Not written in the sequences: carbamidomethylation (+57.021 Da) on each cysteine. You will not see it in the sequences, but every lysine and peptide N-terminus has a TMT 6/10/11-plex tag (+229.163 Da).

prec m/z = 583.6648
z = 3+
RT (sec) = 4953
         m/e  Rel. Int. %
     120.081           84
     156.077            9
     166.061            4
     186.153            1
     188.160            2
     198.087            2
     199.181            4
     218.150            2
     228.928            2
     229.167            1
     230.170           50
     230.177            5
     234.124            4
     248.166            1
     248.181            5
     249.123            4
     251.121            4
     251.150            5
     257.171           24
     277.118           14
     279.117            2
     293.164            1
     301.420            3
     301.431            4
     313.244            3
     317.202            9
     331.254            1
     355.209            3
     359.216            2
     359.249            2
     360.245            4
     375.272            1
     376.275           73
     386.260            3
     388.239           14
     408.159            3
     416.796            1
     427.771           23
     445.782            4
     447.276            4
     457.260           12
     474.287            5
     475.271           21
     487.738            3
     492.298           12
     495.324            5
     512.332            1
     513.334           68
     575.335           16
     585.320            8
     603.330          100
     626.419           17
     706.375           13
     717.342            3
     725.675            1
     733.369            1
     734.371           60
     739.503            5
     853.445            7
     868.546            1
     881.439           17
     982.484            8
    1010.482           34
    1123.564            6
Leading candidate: SASQMFELIHK
Confidence in the match: firm
PTMs: only the fixed ones | Formula: C73[13C]8H131N17[15N]2O21S | Mass error: +1.7 ppm | Source protein: Disheveled-associated activator of morphogenesis 2 (Daam2, Q80U19) | Location: 355-365 | Protein's organism: Mus musculus | Observed mass: 1747.973 Da | Order not fixed by the main ion series: none
Fragment assignments: 120.081 immonium F, 230.170 tag ion, 249.123 FE-CO internal, 251.121 MF-CO internal, 251.150 IH internal, 257.171 y2++, 277.118 FE internal, 279.117 MF internal, 317.202 b1+, 359.249 y1-NH3+, 360.245 a2+, 376.275 y1+, 388.239 b2+, 408.159 MFE internal, 447.276 a3+, 457.260 b3-H2O+, 475.271 b3+, 495.324 y2-H2O+, 513.334 y2+, 575.335 a4+, 585.320 b4-H2O+, 603.330 b4+, 626.419 y3+, 706.375 a5+, 717.342 b5-NH3+, 734.371 b5+, 739.503 y4+, 853.445 a6+, 868.546 y5+, 881.439 b6+, 982.484 a7+, 1010.482 b7+, 1123.564 b8+

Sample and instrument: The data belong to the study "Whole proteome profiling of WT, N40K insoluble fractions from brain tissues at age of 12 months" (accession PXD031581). Sample organism: Mus musculus. Sample details: run type: fraction series; material: hippocampus; time: 12 months of age; extract: RIPA-insoluble fraction (8 M urea, 2% SDS); tmt mix: wild type and N40K transgenic; fraction: 25. The protease used was trypsin. Fragment spectra were generated by HCD and measured on Q Exactive HF.